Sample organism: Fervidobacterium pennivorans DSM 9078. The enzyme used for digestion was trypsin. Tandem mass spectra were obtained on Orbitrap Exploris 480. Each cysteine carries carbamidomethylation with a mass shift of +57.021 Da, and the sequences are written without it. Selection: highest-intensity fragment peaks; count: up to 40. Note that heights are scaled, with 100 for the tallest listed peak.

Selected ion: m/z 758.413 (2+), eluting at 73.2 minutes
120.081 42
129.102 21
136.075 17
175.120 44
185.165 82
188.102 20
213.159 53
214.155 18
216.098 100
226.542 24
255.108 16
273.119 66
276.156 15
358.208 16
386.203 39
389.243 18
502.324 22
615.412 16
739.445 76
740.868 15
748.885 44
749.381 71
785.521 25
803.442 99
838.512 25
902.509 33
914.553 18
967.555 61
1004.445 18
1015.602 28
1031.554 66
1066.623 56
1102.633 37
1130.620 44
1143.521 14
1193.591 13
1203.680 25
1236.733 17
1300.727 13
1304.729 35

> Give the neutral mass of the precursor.
Applying (m/z − 1.00728) × 2 yields 1514.811 Da.

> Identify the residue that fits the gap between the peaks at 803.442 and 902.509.
The separation is 99.067, consistent with valine (V) at residue mass 99.068.

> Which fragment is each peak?
175.120 is y1, 188.102 is a2, 216.098 is b2, 255.108 is b3-H2O, 273.119 is b3, 358.208 is a4, 386.203 is b4, 739.445 is y7-CH4SO, 803.442 is y7, 838.512 is y8-CH4SO, 902.509 is y8, 967.555 is y9-CH4SO, 1031.554 is y9, 1066.623 is y10-CH4SO, 1130.620 is y10, 1236.733 is y12-CH4SO, 1300.727 is y12

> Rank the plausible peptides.
- NTGLVEVPM(ox)GITLR (prob. 0.99)
Further peaks fit a co-eluting peptide: VLTTSTEGIILIEK (2+, m/z 758.94): 213.159 is b2, 276.156 is y2, 502.324 is y4, 914.553 is y8, 1015.602 is y9, 1102.633 is y10, 1203.680 is y11, 1304.729 is y12